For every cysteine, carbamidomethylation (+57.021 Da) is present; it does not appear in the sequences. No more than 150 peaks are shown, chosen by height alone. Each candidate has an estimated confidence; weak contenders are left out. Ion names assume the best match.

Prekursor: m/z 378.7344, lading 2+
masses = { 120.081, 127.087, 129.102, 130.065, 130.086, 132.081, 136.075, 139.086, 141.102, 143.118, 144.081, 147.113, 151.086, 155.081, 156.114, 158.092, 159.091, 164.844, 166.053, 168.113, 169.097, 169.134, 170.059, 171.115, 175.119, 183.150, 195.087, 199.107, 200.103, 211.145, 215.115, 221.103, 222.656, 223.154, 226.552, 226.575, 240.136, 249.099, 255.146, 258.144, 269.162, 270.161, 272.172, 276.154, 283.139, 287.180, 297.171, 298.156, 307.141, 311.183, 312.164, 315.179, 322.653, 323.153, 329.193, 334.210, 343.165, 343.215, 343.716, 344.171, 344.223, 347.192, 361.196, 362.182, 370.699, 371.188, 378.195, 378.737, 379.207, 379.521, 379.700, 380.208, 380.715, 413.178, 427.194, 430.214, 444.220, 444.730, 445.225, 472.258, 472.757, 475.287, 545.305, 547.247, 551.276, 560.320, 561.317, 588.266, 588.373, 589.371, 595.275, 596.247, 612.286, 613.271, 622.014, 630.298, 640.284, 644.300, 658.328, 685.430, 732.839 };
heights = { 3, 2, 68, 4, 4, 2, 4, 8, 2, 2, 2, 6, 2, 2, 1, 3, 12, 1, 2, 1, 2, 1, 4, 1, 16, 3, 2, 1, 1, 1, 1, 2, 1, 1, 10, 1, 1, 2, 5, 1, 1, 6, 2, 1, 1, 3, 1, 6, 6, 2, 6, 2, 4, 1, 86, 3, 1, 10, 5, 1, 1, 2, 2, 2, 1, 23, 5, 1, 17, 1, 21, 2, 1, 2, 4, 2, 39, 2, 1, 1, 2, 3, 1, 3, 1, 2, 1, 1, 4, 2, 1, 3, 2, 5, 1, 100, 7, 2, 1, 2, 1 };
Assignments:
m/z 129.102: y1-H2O
m/z 130.086: y1-NH3
m/z 141.102: a2
m/z 147.113: y1
m/z 151.086: b2-H2O
m/z 169.097: b2
m/z 258.144: y2-H2O
m/z 276.154: y2
m/z 297.171: b6-NH3²⁺
m/z 334.210: y6-H2O²⁺
m/z 343.215: y6²⁺
m/z 343.716: y6²⁺ isotope
m/z 347.192: y3
m/z 378.737: prec²⁺
m/z 475.287: y4
m/z 588.373: y5
m/z 589.371: y5 isotope
m/z 685.430: y6
Candidates, best first:
1) APIKAEK: 65%
Precursor neutral mass: 755.454 Da

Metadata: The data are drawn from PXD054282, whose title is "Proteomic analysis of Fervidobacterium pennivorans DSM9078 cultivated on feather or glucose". Sample species: Fervidobacterium pennivorans DSM 9078. The protease used was trypsin. These spectra were measured on Orbitrap Exploris 480.